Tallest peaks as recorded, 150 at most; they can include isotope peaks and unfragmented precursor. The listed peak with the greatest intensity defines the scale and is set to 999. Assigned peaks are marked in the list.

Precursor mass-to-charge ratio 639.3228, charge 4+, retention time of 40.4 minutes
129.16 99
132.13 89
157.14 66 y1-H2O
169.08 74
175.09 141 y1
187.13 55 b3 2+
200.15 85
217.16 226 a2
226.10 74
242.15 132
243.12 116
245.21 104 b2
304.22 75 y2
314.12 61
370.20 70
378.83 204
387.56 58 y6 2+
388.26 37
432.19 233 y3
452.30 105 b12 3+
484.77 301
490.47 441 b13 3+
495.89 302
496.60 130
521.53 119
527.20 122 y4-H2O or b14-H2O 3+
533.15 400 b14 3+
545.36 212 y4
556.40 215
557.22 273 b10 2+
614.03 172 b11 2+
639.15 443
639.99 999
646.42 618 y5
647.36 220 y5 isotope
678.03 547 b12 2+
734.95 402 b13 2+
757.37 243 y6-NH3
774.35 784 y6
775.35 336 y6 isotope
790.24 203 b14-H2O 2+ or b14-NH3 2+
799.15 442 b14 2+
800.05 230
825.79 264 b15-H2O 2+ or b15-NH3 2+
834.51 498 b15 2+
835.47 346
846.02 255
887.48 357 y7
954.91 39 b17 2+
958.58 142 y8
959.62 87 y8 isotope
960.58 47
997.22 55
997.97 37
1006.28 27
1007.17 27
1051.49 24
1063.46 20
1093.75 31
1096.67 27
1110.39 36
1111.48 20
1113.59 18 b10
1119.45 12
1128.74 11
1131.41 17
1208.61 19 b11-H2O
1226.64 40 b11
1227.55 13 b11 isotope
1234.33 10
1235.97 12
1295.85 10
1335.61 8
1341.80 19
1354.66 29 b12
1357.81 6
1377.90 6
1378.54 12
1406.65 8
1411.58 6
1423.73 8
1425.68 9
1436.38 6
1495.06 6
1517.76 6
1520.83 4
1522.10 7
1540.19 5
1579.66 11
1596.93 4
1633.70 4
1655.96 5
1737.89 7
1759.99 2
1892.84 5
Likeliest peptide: IMQDHKEGSSLQNQALQTLQER, 99%
Modifications: none | Elemental formula: C105H176N34O38S | Mass error: +0.6 ppm | Matched intensity: 62% | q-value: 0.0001 | Precursor neutral mass: 2553.262 Da | Residues the ladder does not order: I1-M2, D4-S10

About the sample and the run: In terms of species, the sample is from Mus musculus. The study maps proteins that bind the glutamate receptor delta-1 (GluD1) at developing synapses, to explain how it organises inhibitory synapses. GluD1 was immunoprecipitated from synaptic membrane fractions of postnatal day 15 mouse brains in three independent replicates, each compared with a control pull-down using total rabbit IgG. Peptides were generated by digestion with trypsin. Tandem mass spectra were obtained on Orbitrap Fusion Lumos by means of HCD fragmentation. MS2 resolution: low (0.5 m/z tolerance).